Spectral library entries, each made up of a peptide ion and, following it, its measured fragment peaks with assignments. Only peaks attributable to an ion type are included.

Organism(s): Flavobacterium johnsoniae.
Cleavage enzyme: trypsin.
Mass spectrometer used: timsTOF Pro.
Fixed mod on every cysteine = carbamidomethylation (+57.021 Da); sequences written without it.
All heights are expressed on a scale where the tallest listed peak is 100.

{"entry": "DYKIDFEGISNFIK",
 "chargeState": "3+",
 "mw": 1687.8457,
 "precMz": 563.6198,
 "data": [
  {"MZ": 349.15, "relInt": 25, "annotation": "internal SNF"},
  {"MZ": 492.28, "relInt": 7, "annotation": "a4"},
  {"MZ": 520.28, "relInt": 15, "annotation": "b4"},
  {"MZ": 521.31, "relInt": 7, "annotation": "y4"},
  {"MZ": 584.79, "relInt": 21, "annotation": "b10(2+)"},
  {"MZ": 608.34, "relInt": 100, "annotation": "y5"},
  {"MZ": 618.29, "relInt": 15, "annotation": "b5-NH3"},
  {"MZ": 633.33, "relInt": 14, "annotation": "y11-NH3(2+)"},
  {"MZ": 705.88, "relInt": 20, "annotation": "y12(2+)"},
  {"MZ": 715.34, "relInt": 25, "annotation": "b12(2+)"},
  {"MZ": 760.43, "relInt": 8, "annotation": "y7-H2O"},
  {"MZ": 764.36, "relInt": 9, "annotation": "b6-H2O"},
  {"MZ": 778.45, "relInt": 53, "annotation": "y7"},
  {"MZ": 782.37, "relInt": 17, "annotation": "b6"}
]}
Probability correct: 0.99

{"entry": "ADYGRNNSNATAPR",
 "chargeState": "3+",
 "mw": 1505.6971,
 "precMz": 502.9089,
 "data": [
  {"MZ": 255.14, "relInt": 8, "annotation": "y2-NH3"},
  {"MZ": 343.21, "relInt": 9, "annotation": "y3"},
  {"MZ": 377.20, "relInt": 3, "annotation": "internal YGR"},
  {"MZ": 444.26, "relInt": 27, "annotation": "y4"},
  {"MZ": 488.20, "relInt": 5, "annotation": "b9-NH3(2+)"},
  {"MZ": 491.23, "relInt": 4, "annotation": "internal YGRN"},
  {"MZ": 496.71, "relInt": 7, "annotation": "b9(2+)"},
  {"MZ": 515.29, "relInt": 32, "annotation": "y5"},
  {"MZ": 629.34, "relInt": 29, "annotation": "y6"},
  {"MZ": 677.30, "relInt": 3, "annotation": "b6"},
  {"MZ": 699.34, "relInt": 3, "annotation": "y7-NH3"},
  {"MZ": 709.83, "relInt": 20, "annotation": "y13-NH3(2+)"},
  {"MZ": 763.35, "relInt": 6, "annotation": "a7"},
  {"MZ": 791.34, "relInt": 18, "annotation": "b7"},
  {"MZ": 878.37, "relInt": 8, "annotation": "b8"},
  {"MZ": 992.42, "relInt": 3, "annotation": "b9"},
  {"MZ": 1140.57, "relInt": 29, "annotation": "y11-NH3"},
  {"MZ": 1157.58, "relInt": 43, "annotation": "y11"},
  {"MZ": 1303.62, "relInt": 31, "annotation": "y12-NH3"},
  {"MZ": 1320.64, "relInt": 100, "annotation": "y12"},
  {"MZ": 1435.66, "relInt": 42, "annotation": "y13"}
]}
Probability correct: 0.99

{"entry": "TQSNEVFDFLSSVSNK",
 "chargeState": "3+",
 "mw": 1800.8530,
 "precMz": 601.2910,
 "data": [
  {"MZ": 224.13, "relInt": 5, "annotation": "y4(2+)"},
  {"MZ": 317.14, "relInt": 5, "annotation": "b3"},
  {"MZ": 430.19, "relInt": 7, "annotation": "internal SNEV"},
  {"MZ": 447.26, "relInt": 6, "annotation": "y4"},
  {"MZ": 534.29, "relInt": 18, "annotation": "y5"},
  {"MZ": 542.22, "relInt": 9, "annotation": "b5-H2O"},
  {"MZ": 595.62, "relInt": 7, "annotation": "prec-NH3(3+)"},
  {"MZ": 621.32, "relInt": 100, "annotation": "y6"},
  {"MZ": 641.29, "relInt": 13, "annotation": "b6-H2O"},
  {"MZ": 659.30, "relInt": 29, "annotation": "b6"},
  {"MZ": 734.41, "relInt": 15, "annotation": "y7"},
  {"MZ": 881.47, "relInt": 26, "annotation": "y8"},
  {"MZ": 921.39, "relInt": 19, "annotation": "b8"},
  {"MZ": 996.50, "relInt": 27, "annotation": "y9"},
  {"MZ": 1051.44, "relInt": 9, "annotation": "b9-NH3"},
  {"MZ": 1143.55, "relInt": 12, "annotation": "y10"}
]}
Probability correct: 0.99

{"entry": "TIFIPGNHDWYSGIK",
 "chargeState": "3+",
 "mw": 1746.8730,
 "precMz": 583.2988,
 "data": [
  {"MZ": 580.26, "relInt": 3, "annotation": "y10-NH3(2+)"},
  {"MZ": 588.77, "relInt": 3, "annotation": "y10(2+)"},
  {"MZ": 628.79, "relInt": 2, "annotation": "y11-NH3(2+)"},
  {"MZ": 767.37, "relInt": 10, "annotation": "y13(2+)"},
  {"MZ": 868.42, "relInt": 1, "annotation": "y7"},
  {"MZ": 1005.47, "relInt": 1, "annotation": "y8"},
  {"MZ": 1255.56, "relInt": 5, "annotation": "y11-H2O"},
  {"MZ": 1273.59, "relInt": 100, "annotation": "y11"},
  {"MZ": 1386.66, "relInt": 8, "annotation": "y12"}
]}
Probability correct: 0.99

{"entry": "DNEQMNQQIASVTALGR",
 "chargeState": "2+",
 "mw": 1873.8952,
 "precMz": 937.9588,
 "data": [
  {"MZ": 345.23, "relInt": 25, "annotation": "y3"},
  {"MZ": 359.12, "relInt": 8, "annotation": "b3"},
  {"MZ": 487.18, "relInt": 21, "annotation": "b4"},
  {"MZ": 517.31, "relInt": 49, "annotation": "y5"},
  {"MZ": 616.39, "relInt": 17, "annotation": "y6"},
  {"MZ": 618.22, "relInt": 13, "annotation": "b5"},
  {"MZ": 703.41, "relInt": 79, "annotation": "y7"},
  {"MZ": 714.26, "relInt": 8, "annotation": "b6-H2O"},
  {"MZ": 732.27, "relInt": 17, "annotation": "b6"},
  {"MZ": 774.45, "relInt": 100, "annotation": "y8"},
  {"MZ": 842.30, "relInt": 5, "annotation": "b7-H2O"},
  {"MZ": 860.31, "relInt": 10, "annotation": "b7"},
  {"MZ": 887.53, "relInt": 50, "annotation": "y9"},
  {"MZ": 971.35, "relInt": 20, "annotation": "b8-NH3"},
  {"MZ": 988.38, "relInt": 23, "annotation": "b8"},
  {"MZ": 997.58, "relInt": 5, "annotation": "y10-H2O"},
  {"MZ": 1015.58, "relInt": 6, "annotation": "y10"},
  {"MZ": 1084.43, "relInt": 12, "annotation": "b9-NH3"},
  {"MZ": 1101.47, "relInt": 19, "annotation": "b9"},
  {"MZ": 1154.48, "relInt": 6, "annotation": "b10-H2O"},
  {"MZ": 1172.51, "relInt": 6, "annotation": "b10"},
  {"MZ": 1257.70, "relInt": 35, "annotation": "y12"},
  {"MZ": 1340.59, "relInt": 9, "annotation": "b12-H2O"},
  {"MZ": 1516.81, "relInt": 23, "annotation": "y14"},
  {"MZ": 1643.80, "relInt": 4, "annotation": "b15"},
  {"MZ": 1645.85, "relInt": 9, "annotation": "y15"}
]}
Probability correct: 0.99